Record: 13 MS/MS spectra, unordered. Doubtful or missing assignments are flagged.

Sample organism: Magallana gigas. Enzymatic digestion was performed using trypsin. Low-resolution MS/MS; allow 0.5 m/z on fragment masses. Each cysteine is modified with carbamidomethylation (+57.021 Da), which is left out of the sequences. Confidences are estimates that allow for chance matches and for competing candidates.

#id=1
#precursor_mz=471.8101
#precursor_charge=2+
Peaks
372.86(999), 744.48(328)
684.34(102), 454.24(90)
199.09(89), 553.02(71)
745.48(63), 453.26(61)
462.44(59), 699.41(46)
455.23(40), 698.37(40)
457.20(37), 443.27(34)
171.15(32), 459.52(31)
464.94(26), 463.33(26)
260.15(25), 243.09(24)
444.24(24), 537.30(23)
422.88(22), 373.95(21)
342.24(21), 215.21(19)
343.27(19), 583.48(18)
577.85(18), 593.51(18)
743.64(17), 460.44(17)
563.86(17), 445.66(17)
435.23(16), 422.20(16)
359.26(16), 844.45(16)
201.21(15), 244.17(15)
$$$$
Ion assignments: [(744.48, "y6"), (372.86, "y6++"), (199.09, "b2"), (171.15, "a2"), (745.48, "y6 13C")]
Plausible peptides: {"VVPVLLFR": "very likely, 85%"}
Calculated monoisotopic mass: 941.6062 Da | Error: -0.6 ppm | Precursor neutral mass: 941.606 Da | Order taken from the database: P3-R8

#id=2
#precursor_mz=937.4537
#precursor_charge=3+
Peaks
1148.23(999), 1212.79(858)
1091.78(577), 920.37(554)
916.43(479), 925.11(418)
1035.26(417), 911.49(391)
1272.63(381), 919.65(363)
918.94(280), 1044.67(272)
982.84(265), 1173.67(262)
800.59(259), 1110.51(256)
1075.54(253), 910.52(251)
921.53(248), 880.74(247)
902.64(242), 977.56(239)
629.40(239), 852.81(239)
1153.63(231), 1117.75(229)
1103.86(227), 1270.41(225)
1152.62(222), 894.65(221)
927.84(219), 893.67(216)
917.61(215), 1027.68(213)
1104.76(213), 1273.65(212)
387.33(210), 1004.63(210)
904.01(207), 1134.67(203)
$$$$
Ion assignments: [(387.33, "y3"), (629.40, "y5"), (1004.63, "y8"), (1117.75, "y9"), (1044.67, "b9"), (1173.67, "b10"), (1272.63, "b11"), (904.01, "b15++"), (977.56, "b16++"), (1035.26, "b17++"), (1091.78, "b18++"), (1148.23, "b19++"), (1212.79, "b20++"), (1270.41, "b21++"), (911.49, "b8-H2O"), (1273.65, "b11 13C")]
Plausible peptides: {"FVEPLETLDEVYEEIM[+15.9949]DLLEDPR": "very likely, 90%"}
Calculated monoisotopic mass: 2809.3256 Da | Error: +4.9 ppm | Precursor neutral mass: 2809.339 Da | Order taken from the database: F1-D9, Y12-E14, P22-R23

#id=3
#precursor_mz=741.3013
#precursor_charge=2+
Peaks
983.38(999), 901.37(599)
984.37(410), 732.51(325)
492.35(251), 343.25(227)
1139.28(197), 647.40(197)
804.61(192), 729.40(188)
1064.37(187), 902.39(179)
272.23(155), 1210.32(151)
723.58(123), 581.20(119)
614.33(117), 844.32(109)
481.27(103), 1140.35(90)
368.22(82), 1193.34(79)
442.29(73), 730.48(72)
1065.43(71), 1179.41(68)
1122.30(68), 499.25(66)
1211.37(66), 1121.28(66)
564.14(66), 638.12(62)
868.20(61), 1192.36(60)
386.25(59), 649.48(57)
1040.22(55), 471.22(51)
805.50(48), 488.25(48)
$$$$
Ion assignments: [(272.23, "y2"), (343.25, "y3"), (442.29, "y4"), (614.33, "y6"), (729.40, "y7"), (844.32, "y8"), (901.37, "y9"), (1064.37, "y10"), (1179.41, "y11"), (647.40, "y12++"), (581.20, "b5"), (638.12, "b6"), (868.20, "b8"), (1040.22, "b10"), (1139.28, "b11"), (1210.32, "b12"), (564.14, "b5-NH3"), (1121.28, "b11-H2O"), (1122.30, "b11-NH3"), (1192.36, "b12-H2O"), (1193.34, "b12-NH3"), (732.51, "prec-H2O++"), (730.48, "y7 13C"), (902.39, "y9 13C"), (1065.43, "y10 13C"), (1140.35, "b11 13C"), (1211.37, "b12 13C")]
Plausible peptides: {"GMNDYGDDGDVAPR": "near certain, 99%"}
Calculated monoisotopic mass: 1480.5889 Da | Error: -0.6 ppm | Precursor neutral mass: 1480.588 Da | Order taken from the database: G1-M2, G9-D10, P13-R14

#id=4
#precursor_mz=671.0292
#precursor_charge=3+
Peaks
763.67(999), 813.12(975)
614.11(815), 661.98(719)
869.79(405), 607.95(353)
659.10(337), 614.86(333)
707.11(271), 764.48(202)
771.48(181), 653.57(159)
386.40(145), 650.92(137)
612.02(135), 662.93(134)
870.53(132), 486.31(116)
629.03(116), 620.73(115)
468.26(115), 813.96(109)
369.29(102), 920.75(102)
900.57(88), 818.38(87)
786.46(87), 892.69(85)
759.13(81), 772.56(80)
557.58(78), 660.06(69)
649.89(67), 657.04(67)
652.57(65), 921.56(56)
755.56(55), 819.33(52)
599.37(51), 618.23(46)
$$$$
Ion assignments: [(771.48, "y7"), (386.40, "y7++"), (900.57, "y8"), (629.03, "y12++"), (707.11, "y13++"), (763.67, "y14++"), (813.12, "y15++"), (869.79, "y16++"), (614.11, "y17+++"), (486.31, "b5"), (599.37, "b6"), (755.56, "b7"), (468.26, "b5-H2O"), (612.02, "b12-H2O++"), (369.29, "b4-H2O or b7-H2O++"), (772.56, "y7 13C")]
Plausible peptides: {"DGTLVIRPDSGEPTEVVVK": "very likely, 90%"}
Calculated monoisotopic mass: 2010.0633 Da | Error: +1.2 ppm | Precursor neutral mass: 2010.066 Da | Order taken from the database: D1-G2, P8-G11, P13-K19

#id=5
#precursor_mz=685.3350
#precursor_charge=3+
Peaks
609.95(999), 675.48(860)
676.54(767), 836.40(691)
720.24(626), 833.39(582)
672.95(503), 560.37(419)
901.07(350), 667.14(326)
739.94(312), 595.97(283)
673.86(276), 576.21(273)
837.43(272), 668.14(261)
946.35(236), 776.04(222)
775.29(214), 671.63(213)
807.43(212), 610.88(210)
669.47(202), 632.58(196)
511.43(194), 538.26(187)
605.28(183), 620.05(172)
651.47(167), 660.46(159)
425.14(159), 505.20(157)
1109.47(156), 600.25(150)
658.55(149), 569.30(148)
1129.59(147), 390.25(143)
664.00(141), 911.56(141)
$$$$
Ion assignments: [(390.25, "y4"), (505.20, "y5"), (576.21, "y6"), (836.40, "y8"), (901.07, "y16++"), (560.37, "b9++"), (609.95, "b10++"), (739.94, "b12++"), (833.39, "b14++"), (1129.59, "y11-NH3"), (775.29, "b13++ or b6-H2O"), (837.43, "y8 13C")]
Plausible peptides: {"RPHEICDNPVFIADGASR": "very likely, 90%"}
Calculated monoisotopic mass: 2052.9800 Da | Error: +1.6 ppm | Precursor neutral mass: 2052.983 Da | Order taken from the database: R1-P2, H3-P9, F11-I12, G15-R18

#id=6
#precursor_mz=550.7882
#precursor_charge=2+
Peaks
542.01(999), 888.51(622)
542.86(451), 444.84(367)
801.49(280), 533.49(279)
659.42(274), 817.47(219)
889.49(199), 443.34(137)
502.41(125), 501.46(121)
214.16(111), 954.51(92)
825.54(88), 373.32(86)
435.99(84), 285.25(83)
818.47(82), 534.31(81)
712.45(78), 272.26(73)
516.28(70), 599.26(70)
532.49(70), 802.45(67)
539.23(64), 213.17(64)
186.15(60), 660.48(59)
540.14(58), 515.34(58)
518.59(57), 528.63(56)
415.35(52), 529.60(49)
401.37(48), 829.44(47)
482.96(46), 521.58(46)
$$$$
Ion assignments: [(272.26, "y2"), (373.32, "y3"), (817.47, "y8"), (888.51, "y9"), (444.84, "y9++"), (213.17, "b2"), (829.44, "b9"), (712.45, "y7-H2O"), (435.99, "y9-H2O++"), (801.49, "a9"), (501.46, "y5 or y10++"), (542.01, "prec-H2O++"), (818.47, "y8 13C"), (889.49, "y9 13C")]
Plausible peptides: {"VIASDNGATPR": "near certain, 99%"}
Calculated monoisotopic mass: 1099.5622 Da | Error: -0.3 ppm | Precursor neutral mass: 1099.562 Da | Order taken from the database: V1-I2, S4-A8, P10-R11

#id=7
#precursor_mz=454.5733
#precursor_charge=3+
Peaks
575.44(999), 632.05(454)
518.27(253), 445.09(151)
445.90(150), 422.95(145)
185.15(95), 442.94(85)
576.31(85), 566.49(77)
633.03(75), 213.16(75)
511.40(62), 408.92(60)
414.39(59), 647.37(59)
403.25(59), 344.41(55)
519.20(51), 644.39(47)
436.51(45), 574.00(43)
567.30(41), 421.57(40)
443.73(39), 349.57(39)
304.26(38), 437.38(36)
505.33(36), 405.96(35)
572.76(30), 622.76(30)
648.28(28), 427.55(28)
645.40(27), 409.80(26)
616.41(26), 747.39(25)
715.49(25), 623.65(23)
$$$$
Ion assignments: [(304.26, "y2"), (403.25, "y3"), (518.27, "y4"), (647.37, "y5"), (511.40, "y8++"), (575.44, "y9++"), (632.05, "y10++"), (213.16, "b2"), (715.49, "b6"), (422.95, "b7++"), (185.15, "a2"), (519.20, "y4 13C"), (648.28, "y5 13C")]
Plausible peptides: {"VLKPNYEDVER": "near certain, 99%"}
Calculated monoisotopic mass: 1360.6987 Da | Error: -0.4 ppm | Precursor neutral mass: 1360.698 Da | Order taken from the database: P4-Y6, E10-R11

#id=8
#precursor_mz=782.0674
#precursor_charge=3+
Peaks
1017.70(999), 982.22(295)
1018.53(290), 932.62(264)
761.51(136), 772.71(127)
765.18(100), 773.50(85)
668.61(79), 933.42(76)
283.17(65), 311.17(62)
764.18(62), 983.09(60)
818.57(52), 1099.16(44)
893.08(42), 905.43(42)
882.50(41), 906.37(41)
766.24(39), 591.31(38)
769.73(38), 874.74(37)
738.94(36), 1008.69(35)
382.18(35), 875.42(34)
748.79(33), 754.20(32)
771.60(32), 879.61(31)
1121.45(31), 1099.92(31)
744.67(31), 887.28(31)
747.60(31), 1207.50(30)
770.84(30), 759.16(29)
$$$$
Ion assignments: [(818.57, "y15++"), (932.62, "y17++"), (982.22, "y18++"), (1017.70, "y19++"), (1099.16, "y20++"), (311.17, "b2"), (382.18, "b3"), (748.79, "b13++"), (283.17, "a2")]
Plausible peptides: {"FYAVDIQTVETDNNPPPKPAK": "very likely, 90%"}
Calculated monoisotopic mass: 2343.1747 Da | Error: +2.4 ppm | Precursor neutral mass: 2343.180 Da | Order taken from the database: D5-I6, Q7-N13, N14-K21

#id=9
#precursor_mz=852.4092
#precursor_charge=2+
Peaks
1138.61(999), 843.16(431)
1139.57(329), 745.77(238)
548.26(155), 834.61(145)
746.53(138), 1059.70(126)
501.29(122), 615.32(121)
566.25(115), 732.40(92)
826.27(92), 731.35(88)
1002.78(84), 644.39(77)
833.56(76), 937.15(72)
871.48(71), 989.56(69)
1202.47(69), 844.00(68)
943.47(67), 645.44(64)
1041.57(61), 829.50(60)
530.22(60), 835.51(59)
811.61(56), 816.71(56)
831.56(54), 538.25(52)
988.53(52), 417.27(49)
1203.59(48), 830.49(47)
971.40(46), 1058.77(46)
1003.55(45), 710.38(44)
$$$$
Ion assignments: [(871.48, "y7"), (1041.57, "y9"), (1138.61, "y10"), (566.25, "b5"), (833.56, "b8"), (548.26, "b5-H2O"), (538.25, "a5"), (843.16, "prec-H2O++"), (1139.57, "y10 13C")]
Plausible peptides: {"M[+15.9949]SMSLPGLFQATNYK": "toss-up, 45%", "MSM[+15.9949]SLPGLFQATNYK": "long shot, 15%"}
The doubt is over which residue is modified.
Precursor neutral mass: 1702.804 Da

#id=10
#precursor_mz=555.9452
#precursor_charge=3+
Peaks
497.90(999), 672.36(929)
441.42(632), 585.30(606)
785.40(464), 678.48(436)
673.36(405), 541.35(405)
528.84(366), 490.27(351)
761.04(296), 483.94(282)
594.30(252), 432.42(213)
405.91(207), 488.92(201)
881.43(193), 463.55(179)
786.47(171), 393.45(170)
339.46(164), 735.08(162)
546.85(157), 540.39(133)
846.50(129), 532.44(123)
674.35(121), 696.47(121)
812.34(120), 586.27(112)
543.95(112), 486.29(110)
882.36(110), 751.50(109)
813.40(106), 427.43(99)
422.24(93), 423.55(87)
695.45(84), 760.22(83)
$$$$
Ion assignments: [(422.24, "y3"), (585.30, "y4"), (672.36, "y5"), (785.40, "y6"), (393.45, "y6++"), (486.29, "y8++"), (695.45, "b7"), (405.91, "b8++"), (881.43, "b9"), (441.42, "b9++"), (497.90, "b10++"), (541.35, "b11++"), (696.47, "b13++"), (760.22, "b14++"), (432.42, "b9-H2O++"), (488.92, "b10-H2O++"), (532.44, "b11-H2O++"), (751.50, "b14-H2O++"), (586.27, "y4 13C"), (673.36, "y5 13C"), (786.47, "y6 13C"), (882.36, "b9 13C")]
Plausible peptides: {"TSHAGIQDAISYFQK": "near certain, 99%"}
Calculated monoisotopic mass: 1664.8158 Da | Error: -1.2 ppm | Precursor neutral mass: 1664.814 Da | Order taken from the database: T1-Q7

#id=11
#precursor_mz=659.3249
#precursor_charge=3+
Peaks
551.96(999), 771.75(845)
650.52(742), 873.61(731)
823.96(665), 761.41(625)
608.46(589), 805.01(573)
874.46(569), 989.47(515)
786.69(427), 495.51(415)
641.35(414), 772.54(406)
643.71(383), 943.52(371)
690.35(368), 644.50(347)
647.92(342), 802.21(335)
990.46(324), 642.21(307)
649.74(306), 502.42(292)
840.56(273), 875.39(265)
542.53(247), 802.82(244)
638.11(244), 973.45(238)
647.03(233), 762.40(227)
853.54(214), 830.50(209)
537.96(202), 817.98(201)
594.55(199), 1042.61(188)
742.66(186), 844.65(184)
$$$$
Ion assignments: [(690.35, "y6"), (761.41, "y7"), (973.45, "y9"), (873.61, "y16++"), (502.42, "b9++"), (551.96, "b10++"), (608.46, "b11++"), (643.71, "b12++"), (762.40, "y7 13C")]
Plausible peptides: {"TEGGKDTWQVIAEEGDLK": "near certain, 99%"}
Calculated monoisotopic mass: 1974.9535 Da | Error: -0.3 ppm | Precursor neutral mass: 1974.953 Da | Order taken from the database: T1-E2, G3-Q9, E13-K18

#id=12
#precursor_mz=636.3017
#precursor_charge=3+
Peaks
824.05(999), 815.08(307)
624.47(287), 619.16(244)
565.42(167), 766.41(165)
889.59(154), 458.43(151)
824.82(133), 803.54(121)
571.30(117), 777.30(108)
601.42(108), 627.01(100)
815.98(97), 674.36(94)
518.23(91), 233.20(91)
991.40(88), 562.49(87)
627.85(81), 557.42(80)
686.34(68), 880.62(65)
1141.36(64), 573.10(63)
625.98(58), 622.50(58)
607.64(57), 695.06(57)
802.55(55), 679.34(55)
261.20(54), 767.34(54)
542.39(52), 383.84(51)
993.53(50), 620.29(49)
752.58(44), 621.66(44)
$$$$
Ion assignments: [(518.23, "y4"), (619.16, "y5"), (766.41, "y6"), (383.84, "y6++"), (573.10, "y9++"), (824.05, "y14++"), (880.62, "y15++"), (261.20, "b2"), (1141.36, "b10"), (571.30, "b10++"), (752.58, "b13++"), (815.08, "y14-H2O++"), (233.20, "a2"), (620.29, "y5 13C"), (767.34, "y6 13C")]
Plausible peptides: {"FLGSDNKDTYFTNTQR": "near certain, 99%"}
Calculated monoisotopic mass: 1905.8857 Da | Error: -1.3 ppm | Precursor neutral mass: 1905.883 Da | Order taken from the database: G3-K7, D8-Y10, T14-R16

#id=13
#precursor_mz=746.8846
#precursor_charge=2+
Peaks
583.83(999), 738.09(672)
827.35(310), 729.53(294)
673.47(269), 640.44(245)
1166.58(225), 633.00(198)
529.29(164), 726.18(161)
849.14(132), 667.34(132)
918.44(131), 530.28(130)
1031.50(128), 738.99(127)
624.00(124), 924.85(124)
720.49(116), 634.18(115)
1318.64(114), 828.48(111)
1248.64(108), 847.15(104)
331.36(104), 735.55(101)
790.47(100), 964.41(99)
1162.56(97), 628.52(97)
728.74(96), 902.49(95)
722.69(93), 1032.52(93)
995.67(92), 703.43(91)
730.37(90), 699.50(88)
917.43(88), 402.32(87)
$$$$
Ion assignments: [(529.29, "y4"), (628.52, "y5"), (699.50, "y6"), (633.00, "y11++"), (964.41, "b9"), (1318.64, "b12"), (738.09, "prec-H2O++")]
Plausible peptides: {"VEFDSSEAVQLLR": "near certain, 99%"}
Calculated monoisotopic mass: 1491.7569 Da | Error: -1.5 ppm | Precursor neutral mass: 1491.755 Da | Order taken from the database: V1-E2, F3-E7, Q10-L12